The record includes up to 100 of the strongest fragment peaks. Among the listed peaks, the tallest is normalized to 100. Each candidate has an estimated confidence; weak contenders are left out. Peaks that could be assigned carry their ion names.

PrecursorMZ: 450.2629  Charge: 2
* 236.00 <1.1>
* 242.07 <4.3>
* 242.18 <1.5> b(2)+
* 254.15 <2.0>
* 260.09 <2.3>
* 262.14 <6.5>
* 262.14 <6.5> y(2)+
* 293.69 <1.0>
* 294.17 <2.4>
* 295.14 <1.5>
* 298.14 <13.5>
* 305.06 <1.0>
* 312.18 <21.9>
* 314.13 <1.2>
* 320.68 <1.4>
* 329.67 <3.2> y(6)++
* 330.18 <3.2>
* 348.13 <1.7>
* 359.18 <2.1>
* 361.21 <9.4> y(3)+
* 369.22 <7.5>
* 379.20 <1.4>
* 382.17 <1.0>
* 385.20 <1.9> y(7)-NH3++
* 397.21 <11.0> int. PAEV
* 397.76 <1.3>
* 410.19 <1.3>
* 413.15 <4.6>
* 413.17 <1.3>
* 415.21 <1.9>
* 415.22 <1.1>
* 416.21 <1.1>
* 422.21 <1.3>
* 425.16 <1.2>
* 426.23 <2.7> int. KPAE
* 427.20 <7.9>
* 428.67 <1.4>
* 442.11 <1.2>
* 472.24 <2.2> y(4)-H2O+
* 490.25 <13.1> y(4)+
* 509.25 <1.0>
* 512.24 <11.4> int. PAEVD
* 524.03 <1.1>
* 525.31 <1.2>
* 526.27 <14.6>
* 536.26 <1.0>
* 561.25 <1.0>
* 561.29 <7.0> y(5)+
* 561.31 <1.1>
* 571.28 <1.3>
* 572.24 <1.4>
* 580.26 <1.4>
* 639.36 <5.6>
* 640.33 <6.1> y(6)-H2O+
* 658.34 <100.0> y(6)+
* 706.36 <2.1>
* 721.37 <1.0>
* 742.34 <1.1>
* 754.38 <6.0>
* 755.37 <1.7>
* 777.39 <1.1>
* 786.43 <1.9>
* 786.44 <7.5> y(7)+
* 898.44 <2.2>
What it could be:
1. IKPAEVDK - very strong, 99%
Precursor mass error: -1.3 ppm
Intensity explained: 55%
Cleavages seen: 6 of 7
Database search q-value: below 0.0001
Species: Caulobacter vibrioides
Stretches of unproven order: D7-K8

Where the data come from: Organism: Caulobacter vibrioides NA1000. Recorded for this sample: strain: NA1000; material: whole cells. Protease used: trypsin. Instrument used: timsTOF Pro.